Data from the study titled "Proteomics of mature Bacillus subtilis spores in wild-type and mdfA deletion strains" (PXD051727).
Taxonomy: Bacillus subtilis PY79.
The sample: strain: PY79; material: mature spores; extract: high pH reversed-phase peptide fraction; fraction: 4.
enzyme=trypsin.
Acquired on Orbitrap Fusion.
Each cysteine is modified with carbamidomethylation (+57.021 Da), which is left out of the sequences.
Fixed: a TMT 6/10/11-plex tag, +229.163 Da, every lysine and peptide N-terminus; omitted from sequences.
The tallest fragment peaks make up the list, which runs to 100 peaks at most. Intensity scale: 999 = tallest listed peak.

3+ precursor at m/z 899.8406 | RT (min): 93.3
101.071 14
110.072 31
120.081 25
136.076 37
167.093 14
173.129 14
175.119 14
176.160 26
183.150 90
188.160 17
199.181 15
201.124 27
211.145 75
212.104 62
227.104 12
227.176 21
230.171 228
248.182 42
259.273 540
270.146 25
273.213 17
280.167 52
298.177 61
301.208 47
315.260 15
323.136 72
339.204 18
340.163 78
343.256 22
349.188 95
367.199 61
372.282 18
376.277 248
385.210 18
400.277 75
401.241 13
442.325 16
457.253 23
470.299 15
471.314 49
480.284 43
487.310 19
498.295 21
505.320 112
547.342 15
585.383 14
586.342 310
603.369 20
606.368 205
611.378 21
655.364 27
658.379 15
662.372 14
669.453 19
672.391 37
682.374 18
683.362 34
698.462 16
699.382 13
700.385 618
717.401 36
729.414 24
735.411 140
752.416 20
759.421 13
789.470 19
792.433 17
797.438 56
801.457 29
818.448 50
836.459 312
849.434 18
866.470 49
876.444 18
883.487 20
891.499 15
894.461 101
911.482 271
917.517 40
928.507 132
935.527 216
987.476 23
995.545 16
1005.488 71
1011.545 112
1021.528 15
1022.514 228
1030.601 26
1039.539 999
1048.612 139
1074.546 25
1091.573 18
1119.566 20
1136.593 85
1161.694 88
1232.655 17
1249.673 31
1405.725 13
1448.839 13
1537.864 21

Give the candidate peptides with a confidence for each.
AVADNPNQPLSSLLLVTETEK (prob. 99%)

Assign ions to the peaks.
mz,ion
101.07,Q immonium
173.13,int. LS-CO
183.15,int. PL-CO
199.18,int. LL-CO
201.12,int. LS
211.15,int. PL
212.10,int. NP
227.18,int. LL
230.17,whole tag
273.21,a1
280.17,int. PLS-H2O
298.18,int. PLS
301.21,b1
339.20,int. QPL
340.16,int. PNQ
372.28,a2
376.28,y1
385.21,int. PLSS
400.28,b2
401.24,int. LSSL
471.31,b3
487.31,y2-H2O
498.30,int. PLSSL
505.32,y2
586.34,b4
606.37,y3
611.38,int. PLSSLL
672.39,a5
682.37,b5-H2O
683.36,b5-NH3
700.39,b5
717.40,y4-H2O
735.41,y4
797.44,b6
818.45,y5-H2O
836.46,y5
883.49,a7
894.46,b7-NH3
911.48,b7
917.52,y6-H2O
935.53,y6
1011.55,a8
1021.53,b8-H2O
1022.51,b8-NH3
1030.60,y7-H2O
1039.54,b8
1048.61,y7
1119.57,b9-NH3
1136.59,b9
1161.69,y8
1232.66,b10-NH3
1249.67,b10
1405.73,b12-H2O
1448.84,y11

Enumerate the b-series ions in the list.
b1, b2, b3, b4, b5, b6, b7, b8, b9 and b10.

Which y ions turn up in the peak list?
y1, y2, y3, y4, y5, y6, y7, y8 and y11.

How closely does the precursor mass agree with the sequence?
m/z calculated: 899.8407. Resulting error: -0.1 ppm.